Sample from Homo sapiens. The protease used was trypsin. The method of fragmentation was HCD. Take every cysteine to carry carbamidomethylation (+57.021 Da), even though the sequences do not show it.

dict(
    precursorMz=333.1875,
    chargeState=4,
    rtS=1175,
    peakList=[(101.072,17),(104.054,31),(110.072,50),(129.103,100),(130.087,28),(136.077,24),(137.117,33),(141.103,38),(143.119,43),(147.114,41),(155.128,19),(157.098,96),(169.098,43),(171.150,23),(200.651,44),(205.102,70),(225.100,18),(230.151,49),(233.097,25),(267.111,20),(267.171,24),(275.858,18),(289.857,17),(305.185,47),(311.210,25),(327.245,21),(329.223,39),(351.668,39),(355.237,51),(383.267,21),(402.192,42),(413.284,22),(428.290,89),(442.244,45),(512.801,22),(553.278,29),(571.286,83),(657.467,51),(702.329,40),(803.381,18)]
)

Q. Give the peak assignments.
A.
104.054	imm. M
110.072	imm. H
129.103	y1-H2O
130.087	y1-NH3
147.114	y1
205.102	internal-TM-CO
225.100	internal-HS
230.151	b2
233.097	internal-TM
267.111	internal-EH
305.185	y3
311.210	b3-H2O
329.223	b3
351.668	y6++
402.192	y7++
428.290	b4
442.244	y4
553.278	y5-H2O
571.286	y5
702.329	y6
803.381	y7

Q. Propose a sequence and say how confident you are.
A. TKVVVTMEHSAK (confidence 99%)

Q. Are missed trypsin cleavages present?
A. Missed sites: 1, after K2.

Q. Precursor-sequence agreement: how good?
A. By calculation the m/z is 333.1853, which means an error of +6.5 ppm.

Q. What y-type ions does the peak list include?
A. y1, y3, y4, y5, y6 and y7.